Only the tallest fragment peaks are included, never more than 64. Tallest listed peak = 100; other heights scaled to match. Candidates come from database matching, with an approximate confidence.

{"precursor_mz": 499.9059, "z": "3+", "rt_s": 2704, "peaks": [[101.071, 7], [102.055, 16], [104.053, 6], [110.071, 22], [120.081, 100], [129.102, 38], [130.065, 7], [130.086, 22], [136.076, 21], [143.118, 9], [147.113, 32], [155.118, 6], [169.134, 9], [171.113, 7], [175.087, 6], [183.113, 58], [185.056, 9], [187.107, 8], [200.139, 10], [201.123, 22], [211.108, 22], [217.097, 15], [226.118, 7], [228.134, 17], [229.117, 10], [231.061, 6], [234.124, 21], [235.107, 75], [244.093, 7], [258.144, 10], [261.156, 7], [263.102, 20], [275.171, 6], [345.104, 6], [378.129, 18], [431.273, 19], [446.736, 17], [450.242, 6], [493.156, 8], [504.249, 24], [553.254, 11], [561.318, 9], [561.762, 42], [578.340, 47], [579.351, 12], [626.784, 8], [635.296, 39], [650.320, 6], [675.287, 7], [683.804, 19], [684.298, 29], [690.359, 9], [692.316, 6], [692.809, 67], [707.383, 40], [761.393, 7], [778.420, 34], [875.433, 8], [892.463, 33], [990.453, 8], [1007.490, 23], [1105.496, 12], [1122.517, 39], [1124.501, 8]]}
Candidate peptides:
  IN[+0.9840]FDDNAEFRQK | 60%
  INFDDNAEFRQK selected as M+1 | 35%
Protein: Succinate--CoA ligase [GDP-forming] subunit beta, mitochondrial (SUCLG2, Q96I99) | Position in protein: 260-271 | Observed mass: 1496.696 Da
Assignments (best match):
101.071 Q immonium
102.055 E immonium
120.081 F immonium
129.102 y1-H2O
130.086 y1-NH3
147.113 y1
201.123 a2
211.108 b2-H2O
229.117 b2
231.061 int DD
235.107 int N[+0.9840]F-CO
258.144 y2-NH3
263.102 int N[+0.9840]F
275.171 y2
345.104 int DDN
378.129 int N[+0.9840]FD
431.273 y3
446.736 y7²⁺
493.156 int N[+0.9840]FDD
504.249 y8²⁺
553.254 y9-NH3²⁺
561.318 y4-NH3
561.762 y9²⁺
578.340 y4
626.784 y10-NH3²⁺
635.296 y10²⁺
683.804 y11-H2O²⁺
684.298 y11-NH3²⁺
690.359 y5-NH3
692.809 y11²⁺
707.383 y5
761.393 y6-NH3
778.420 y6
875.433 y7-NH3
892.463 y7
1007.490 y8
1105.496 y9-NH3
1122.517 y9

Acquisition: Sample: Homo sapiens. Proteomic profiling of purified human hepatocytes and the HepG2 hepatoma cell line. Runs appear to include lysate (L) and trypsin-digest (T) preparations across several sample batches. The sample: method: Q Exactive, LC-MS/MS. Protease used: trypsin. Ion dissociation was performed by HCD.